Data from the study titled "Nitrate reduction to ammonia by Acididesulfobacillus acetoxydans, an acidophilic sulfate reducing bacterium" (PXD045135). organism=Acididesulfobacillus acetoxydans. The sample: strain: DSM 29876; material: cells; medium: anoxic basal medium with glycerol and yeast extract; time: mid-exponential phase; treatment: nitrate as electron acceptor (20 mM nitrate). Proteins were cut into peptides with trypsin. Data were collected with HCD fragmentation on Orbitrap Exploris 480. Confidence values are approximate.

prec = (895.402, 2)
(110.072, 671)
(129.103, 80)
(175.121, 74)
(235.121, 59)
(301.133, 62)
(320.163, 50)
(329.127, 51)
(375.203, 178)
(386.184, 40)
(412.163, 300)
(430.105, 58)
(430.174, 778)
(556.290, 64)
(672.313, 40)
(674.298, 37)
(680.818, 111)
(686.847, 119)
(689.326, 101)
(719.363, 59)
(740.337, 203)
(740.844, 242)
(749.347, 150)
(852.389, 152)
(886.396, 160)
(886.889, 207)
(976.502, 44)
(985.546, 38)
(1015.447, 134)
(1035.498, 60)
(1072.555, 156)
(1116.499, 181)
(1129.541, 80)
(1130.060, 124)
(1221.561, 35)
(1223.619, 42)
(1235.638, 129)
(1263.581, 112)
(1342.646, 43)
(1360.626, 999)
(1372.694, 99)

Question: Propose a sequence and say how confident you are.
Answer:
  EYHPFTYYGAADAER 99%

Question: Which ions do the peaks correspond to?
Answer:
110.072,imm. H
175.121,y1
235.121,int HP
301.133,int YH
375.203,y3
412.163,b3-H2O
430.174,b3
672.313,y12-NH3++
674.298,b5
680.818,y12++
689.326,y7
740.337,y13-H2O++
740.844,y13-NH3++
749.347,y13++
852.389,y8
886.396,precursor-H2O++
886.889,precursor-NH3++
1015.447,y9
1116.499,y10
1263.581,y11
1360.626,y12
Likely also present: YGVVHYSVANMPGAVAR, 2+, precursor 895.96. Ions: b3 320.163, b5 556.290, b9 976.502, y13 1372.694